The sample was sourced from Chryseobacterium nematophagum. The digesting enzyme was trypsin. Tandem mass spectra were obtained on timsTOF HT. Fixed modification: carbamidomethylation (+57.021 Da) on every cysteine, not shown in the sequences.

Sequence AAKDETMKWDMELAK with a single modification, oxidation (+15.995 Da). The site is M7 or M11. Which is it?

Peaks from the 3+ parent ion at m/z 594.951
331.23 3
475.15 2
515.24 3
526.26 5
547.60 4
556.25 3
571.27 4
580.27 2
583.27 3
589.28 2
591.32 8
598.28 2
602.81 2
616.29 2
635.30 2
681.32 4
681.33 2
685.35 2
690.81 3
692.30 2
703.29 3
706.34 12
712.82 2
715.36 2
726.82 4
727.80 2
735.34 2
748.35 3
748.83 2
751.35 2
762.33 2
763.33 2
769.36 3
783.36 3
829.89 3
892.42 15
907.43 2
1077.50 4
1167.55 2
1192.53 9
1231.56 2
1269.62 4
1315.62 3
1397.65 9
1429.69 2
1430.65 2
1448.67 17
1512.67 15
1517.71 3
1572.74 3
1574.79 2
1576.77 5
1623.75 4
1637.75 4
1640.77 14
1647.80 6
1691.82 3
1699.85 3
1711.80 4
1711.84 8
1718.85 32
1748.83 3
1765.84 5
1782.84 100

On the basis of y6 at 706.34, y7 at 892.42 and b10 at 1192.53, the site that fits is M7, not M11. The position is M7, as in AAKDETM(+15.99)KWDMELAK.

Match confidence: very strong, 99%
Assigned peaks: 1782.84 = precursor | 1448.67 = y12-CH4SO | 1512.67 = y12 | 892.42 = y7 | 1640.77 = y13 | 706.34 = y6 | 1192.53 = b10 | 1397.65 = y11 | 591.32 = y5 | 1647.80 = y14-CH4SO | 1576.77 = y13-CH4SO | 1711.80 = y14 | 726.82 = b12++ | 1077.50 = b9 | 1623.75 = y13-NH3 | 571.27 = y14+++ | 783.36 = b13++ | 331.23 = y3 | 515.24 = b5 | 690.81 = y11-NH3++ | 1572.74 = b14-CH4SO | 616.29 = b6 | 763.33 = b7 | 589.28 = precursor-NH3+++ | 1167.55 = y9 | 598.28 = b6-H2O | 735.34 = a7